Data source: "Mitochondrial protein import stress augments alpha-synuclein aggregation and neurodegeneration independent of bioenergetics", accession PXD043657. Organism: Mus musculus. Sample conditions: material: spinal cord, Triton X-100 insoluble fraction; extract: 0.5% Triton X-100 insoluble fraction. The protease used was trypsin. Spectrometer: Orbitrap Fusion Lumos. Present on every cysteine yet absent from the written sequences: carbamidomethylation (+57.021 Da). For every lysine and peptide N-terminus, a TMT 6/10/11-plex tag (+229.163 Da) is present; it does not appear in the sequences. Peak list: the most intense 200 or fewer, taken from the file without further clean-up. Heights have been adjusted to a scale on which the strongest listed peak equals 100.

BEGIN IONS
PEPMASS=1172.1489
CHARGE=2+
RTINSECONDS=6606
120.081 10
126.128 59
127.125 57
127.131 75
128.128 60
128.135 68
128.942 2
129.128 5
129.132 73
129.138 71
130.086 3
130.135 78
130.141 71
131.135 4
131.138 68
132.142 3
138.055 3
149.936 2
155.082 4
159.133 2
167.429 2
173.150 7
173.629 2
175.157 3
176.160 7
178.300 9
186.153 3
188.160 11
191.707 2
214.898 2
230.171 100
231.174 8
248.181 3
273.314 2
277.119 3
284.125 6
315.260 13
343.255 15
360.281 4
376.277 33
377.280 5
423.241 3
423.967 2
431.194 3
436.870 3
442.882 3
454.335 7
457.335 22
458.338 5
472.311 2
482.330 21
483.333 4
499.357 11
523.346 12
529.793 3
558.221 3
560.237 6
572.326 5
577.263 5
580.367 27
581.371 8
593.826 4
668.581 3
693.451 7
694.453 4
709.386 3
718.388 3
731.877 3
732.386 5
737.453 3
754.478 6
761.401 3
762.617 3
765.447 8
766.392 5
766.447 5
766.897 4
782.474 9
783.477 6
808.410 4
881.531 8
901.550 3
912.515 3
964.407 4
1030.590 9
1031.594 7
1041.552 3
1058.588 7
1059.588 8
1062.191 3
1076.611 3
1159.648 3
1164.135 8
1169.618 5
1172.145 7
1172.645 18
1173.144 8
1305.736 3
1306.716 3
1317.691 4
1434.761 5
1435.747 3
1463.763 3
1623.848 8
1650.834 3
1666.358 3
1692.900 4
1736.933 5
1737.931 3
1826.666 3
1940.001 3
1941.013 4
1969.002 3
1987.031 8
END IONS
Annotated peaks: 120.081 immonium F, 126.128 tag reporter, 127.125 tag reporter, 127.131 tag reporter, 128.128 tag reporter, 128.135 tag reporter, 129.128 tag reporter, 129.132 tag reporter, 129.138 tag reporter, 130.135 tag reporter, 130.141 tag reporter, 131.135 tag reporter, 131.138 tag reporter, 132.142 tag reporter iso1, 230.171 intact tag, 231.174 intact tag iso1, 284.125 internal PGE, 315.260 a1, 343.255 b1, 376.277 y1, 377.280 y1 iso1, 431.194 internal PGEF, 482.330 b2-NH3, 483.333 b2-NH3 iso1, 499.357 b2, 523.346 y2, 560.237 internal PGEFE, 580.367 y3, 581.371 y3 iso1, 593.826 b8^2, 693.451 y4, 694.453 y4 iso1, 731.877 b10^2, 754.478 a5, 765.447 b5-NH3, 766.392 b11-H2O^2, 766.447 b5-NH3 iso1, 766.897 b11-H2O^2 iso1, 782.474 b5, 783.477 b5 iso1, 881.531 y6, 912.515 b6-NH3, 1030.590 a7, 1031.594 a7 iso1, 1041.552 b7-NH3, 1058.588 b7, 1059.588 b7 iso1, 1169.618 b8-NH3, 1172.145 parent^2, 1172.645 parent^2 iso1, 1173.144 parent^2 iso2, 1650.834 b12
Peptide: IRPGEFEQFESTIGFK - 0.99
PTMs: only the fixed ones; Chemical formula: C103[13C]8H169N23[15N]2O30; Error: +6.7 ppm; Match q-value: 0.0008; Neutral mass: 2342.283 Da